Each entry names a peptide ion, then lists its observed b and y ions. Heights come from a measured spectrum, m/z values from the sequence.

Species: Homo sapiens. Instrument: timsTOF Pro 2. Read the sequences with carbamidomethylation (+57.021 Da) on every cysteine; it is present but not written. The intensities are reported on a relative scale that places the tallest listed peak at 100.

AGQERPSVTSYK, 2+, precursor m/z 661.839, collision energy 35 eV
<peaks>
397.208 | 26% y3
498.256 | 100% y4
542.268 | 86% b5
781.409 | 66% y7
825.421 | 49% b8
926.469 | 49% b9
937.510 | 48% y8
1013.501 | 65% b10
1176.564 | 68% b11
</peaks>

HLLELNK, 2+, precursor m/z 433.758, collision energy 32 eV
<peaks>
251.150 | 78% b2
364.234 | 29% b3
374.240 | 45% y3
493.277 | 100% b4
503.282 | 60% y4
606.361 | 34% b5
616.366 | 29% y5
720.404 | 53% b6
</peaks>

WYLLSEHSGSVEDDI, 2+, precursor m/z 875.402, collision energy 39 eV
<peaks>
350.150 | 100% b2
463.234 | 88% b3
491.198 | 37% y4
576.318 | 14% b4
663.350 | 84% b5
734.320 | 80% y7
792.393 | 32% b6
958.411 | 74% y9
1016.484 | 13% b8
1073.505 | 70% b9
1174.486 | 47% y11
1287.570 | 33% y12
1400.654 | 13% y13
</peaks>

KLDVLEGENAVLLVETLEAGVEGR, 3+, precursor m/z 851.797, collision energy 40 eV
<peaks>
232.140 | 44% y2
361.183 | 54% y3
456.282 | 35% b4
460.251 | 41% y4
517.273 | 56% y5
535.280 | 68% b10²⁺
569.366 | 23% b5
584.814 | 54% b11²⁺
588.310 | 100% y6
636.843 | 58% y12²⁺
641.356 | 41% b12²⁺
697.898 | 56% b13²⁺
698.408 | 45% b6
717.353 | 53% y7
747.432 | 15% b14²⁺
755.430 | 7% b7
830.437 | 45% y8
931.484 | 36% y9
998.515 | 43% b9
1060.527 | 61% y10
1069.552 | 7% b10
1159.595 | 48% y11
1168.621 | 20% b11
1272.679 | 17% y12
1394.789 | 54% b13
1493.857 | 7% b14
</peaks>

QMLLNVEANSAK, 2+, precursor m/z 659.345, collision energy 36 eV
<peaks>
260.106 | 26% b2
305.182 | 70% y3
373.190 | 59% b3
419.225 | 74% y4
486.274 | 45% b4
490.262 | 48% y5
619.305 | 100% y6
718.373 | 50% y7
832.416 | 47% y8
945.500 | 80% y9
1058.584 | 89% y10
</peaks>